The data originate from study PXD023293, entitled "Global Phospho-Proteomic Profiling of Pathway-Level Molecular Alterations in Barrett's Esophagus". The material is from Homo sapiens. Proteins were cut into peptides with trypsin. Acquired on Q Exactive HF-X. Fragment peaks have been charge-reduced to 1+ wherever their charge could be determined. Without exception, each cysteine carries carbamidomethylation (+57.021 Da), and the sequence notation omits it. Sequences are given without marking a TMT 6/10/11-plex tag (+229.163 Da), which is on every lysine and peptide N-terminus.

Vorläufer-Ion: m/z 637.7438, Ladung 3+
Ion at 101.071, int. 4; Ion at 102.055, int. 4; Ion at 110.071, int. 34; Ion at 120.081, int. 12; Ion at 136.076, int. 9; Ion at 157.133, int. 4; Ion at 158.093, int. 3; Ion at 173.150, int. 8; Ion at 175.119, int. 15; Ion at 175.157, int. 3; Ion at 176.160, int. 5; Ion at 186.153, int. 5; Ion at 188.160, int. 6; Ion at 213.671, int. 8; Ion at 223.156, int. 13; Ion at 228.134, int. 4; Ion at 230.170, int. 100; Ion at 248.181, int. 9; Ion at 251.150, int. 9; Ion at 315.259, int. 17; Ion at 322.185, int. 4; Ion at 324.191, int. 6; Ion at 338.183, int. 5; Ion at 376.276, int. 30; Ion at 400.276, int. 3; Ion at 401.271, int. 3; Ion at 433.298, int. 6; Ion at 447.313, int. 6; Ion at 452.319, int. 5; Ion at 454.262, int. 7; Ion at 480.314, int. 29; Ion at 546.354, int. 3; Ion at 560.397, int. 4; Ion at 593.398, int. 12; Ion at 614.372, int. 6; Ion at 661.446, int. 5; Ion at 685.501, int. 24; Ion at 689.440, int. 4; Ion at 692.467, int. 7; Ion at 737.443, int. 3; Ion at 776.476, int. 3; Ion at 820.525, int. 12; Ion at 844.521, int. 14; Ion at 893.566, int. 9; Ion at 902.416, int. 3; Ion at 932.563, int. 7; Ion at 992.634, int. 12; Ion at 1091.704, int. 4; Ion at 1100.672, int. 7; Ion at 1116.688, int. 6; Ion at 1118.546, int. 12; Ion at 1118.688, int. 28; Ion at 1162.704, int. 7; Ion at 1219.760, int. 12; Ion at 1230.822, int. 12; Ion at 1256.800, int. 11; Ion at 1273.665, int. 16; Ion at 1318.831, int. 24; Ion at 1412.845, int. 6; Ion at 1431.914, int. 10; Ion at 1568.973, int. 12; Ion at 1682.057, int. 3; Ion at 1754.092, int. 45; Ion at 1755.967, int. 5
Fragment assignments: y(1) +K at 376.28, y(3) +CK at 893.57, y(4) +V at 992.63, y(5) +V at 1091.70, y(5)(2+) at 546.35, y(6) +Q at 1219.76, y(7) +V at 1318.83, y(8) +I at 1431.91, y(9) +H at 1568.97, b(2) +LH at 480.31, b(3) +I at 593.40, b(4) +V at 692.47, b(5) +Q at 820.53, y(9)-17(2+) at 776.48, a(1) at 315.26, a(2) at 452.32, imm Q at 101.07, imm H at 110.07, tag ion at 230.17
Hits:
1. LHIVQVVCKK	0.99
Chemical formula: C79[13C]12H158N19[15N]3O19S
Calculated mass: 1910.2108 Da
Precursor error: -0.6 ppm
Cleavages seen: 8 of 9
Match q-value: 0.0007
Source protein: Chloride intracellular channel protein 1 (CLIC1, O00299)
Organism: Homo sapiens